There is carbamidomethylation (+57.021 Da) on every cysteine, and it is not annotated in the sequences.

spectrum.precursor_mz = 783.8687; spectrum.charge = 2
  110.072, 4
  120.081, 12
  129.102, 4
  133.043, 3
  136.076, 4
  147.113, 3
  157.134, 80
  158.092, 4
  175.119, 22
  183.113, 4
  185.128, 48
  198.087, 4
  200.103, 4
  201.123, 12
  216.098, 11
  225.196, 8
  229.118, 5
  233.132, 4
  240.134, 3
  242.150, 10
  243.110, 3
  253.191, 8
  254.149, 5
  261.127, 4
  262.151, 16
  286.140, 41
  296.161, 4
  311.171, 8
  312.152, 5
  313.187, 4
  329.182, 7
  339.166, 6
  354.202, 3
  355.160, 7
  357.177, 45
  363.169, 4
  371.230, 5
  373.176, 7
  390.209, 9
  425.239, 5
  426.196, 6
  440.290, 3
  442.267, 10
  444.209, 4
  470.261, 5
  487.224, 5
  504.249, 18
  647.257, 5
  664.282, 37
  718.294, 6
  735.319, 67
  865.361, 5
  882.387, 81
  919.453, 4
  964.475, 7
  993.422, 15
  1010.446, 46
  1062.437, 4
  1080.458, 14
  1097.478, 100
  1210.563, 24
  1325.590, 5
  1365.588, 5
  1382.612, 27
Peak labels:
175.119 → y1
262.151 → y2
390.209 → y3
504.249 → y4
664.282 → y5
735.319 → y6
882.387 → y7
1010.446 → y8
1097.478 → y9
1210.563 → y10
1325.590 → y11
1382.612 → y12
185.128 → b2
242.150 → b3
357.177 → b4
470.261 → b5
158.092 → y1-17
487.224 → y4-17
647.257 → y5-17
718.294 → y6-17
865.361 → y7-17
993.422 → y8-17
1080.458 → y9-17
1365.588 → y12-17
339.166 → b4-18
157.134 → a2
329.182 → a4
442.267 → a5
183.113 → LS-18 internal
198.087 → SQ-18 internal
201.123 → LS internal
216.098 → SQ internal
229.118 → DL internal
243.110 → NQ internal
286.140 → LGD internal
363.169 → SQF internal
444.209 → DLSQ internal
120.081 → immonium F
133.043 → immonium C(cam)
Putative IDs:
1. ALGDLSQFACNQSR [near certain, 99%]
Modifications: only the fixed ones
Monoisotopic mass: 1565.7256 Da
Precursor mass error: -1.8 ppm
Measured neutral mass: 1565.723 Da
Order taken from the database: A1-L2

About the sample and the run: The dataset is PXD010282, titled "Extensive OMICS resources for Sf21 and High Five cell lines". Organisms in this study: Spodoptera frugiperda and Trichoplusia ni. Digestion: trypsin. Fragments with a clear isotope pattern were recalculated as singly charged ions.